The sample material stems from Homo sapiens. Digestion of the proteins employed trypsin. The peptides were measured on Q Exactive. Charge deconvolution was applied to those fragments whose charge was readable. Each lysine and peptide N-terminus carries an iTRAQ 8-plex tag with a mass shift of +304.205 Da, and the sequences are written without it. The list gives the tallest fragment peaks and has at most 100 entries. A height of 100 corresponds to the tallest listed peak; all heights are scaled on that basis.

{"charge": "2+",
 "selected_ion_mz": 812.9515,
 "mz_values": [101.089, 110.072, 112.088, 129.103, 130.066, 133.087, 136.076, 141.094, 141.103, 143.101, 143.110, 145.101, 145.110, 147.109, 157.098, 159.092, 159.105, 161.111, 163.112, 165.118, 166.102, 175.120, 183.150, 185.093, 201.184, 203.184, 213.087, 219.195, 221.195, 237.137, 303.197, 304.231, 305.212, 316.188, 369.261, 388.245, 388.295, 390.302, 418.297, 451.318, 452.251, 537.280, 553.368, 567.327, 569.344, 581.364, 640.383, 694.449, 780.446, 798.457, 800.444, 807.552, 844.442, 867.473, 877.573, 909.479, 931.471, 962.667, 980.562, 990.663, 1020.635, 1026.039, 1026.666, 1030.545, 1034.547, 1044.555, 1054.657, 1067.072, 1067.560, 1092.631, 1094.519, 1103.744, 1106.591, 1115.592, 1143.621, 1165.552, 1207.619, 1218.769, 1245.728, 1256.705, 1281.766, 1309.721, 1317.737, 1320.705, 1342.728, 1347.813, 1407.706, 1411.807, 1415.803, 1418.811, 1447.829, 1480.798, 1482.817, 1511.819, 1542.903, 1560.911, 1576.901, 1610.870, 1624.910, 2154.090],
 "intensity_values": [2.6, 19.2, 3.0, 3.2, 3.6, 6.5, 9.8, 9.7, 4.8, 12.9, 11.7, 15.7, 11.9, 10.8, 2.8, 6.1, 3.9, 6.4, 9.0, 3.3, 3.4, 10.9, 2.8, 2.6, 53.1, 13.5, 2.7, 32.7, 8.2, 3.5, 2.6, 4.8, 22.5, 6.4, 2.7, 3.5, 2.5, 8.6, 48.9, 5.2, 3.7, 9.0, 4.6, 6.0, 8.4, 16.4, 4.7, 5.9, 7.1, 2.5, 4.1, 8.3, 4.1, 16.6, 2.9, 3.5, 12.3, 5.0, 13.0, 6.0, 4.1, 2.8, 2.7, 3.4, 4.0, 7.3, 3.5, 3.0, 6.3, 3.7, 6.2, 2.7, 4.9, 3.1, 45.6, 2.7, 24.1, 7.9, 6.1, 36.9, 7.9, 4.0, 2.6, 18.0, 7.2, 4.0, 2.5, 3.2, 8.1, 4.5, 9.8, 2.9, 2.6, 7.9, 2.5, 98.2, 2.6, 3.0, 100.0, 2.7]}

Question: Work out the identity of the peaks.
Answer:
316.188: y3+
569.344: y5+
640.383: y6+
844.442: y8+
931.471: y9+
1044.555: y10+
1207.619: y11+
418.297: b1+
581.364: b2+
694.449: b3+
1309.721: b9+
867.473: y9-CH4SO+
980.562: y10-CH4SO+
1143.621: y11-CH4SO+
1245.728: b9-CH4SO+
390.302: a1+
553.368: a2+
1624.910: parent+
112.088: imm R-NH3
136.076: imm Y
305.212: cleaved tag

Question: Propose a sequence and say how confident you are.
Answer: IYISGM(ox)APRPSL
How sure: confident, 99%

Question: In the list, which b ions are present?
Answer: b1, b2, b3 and b9.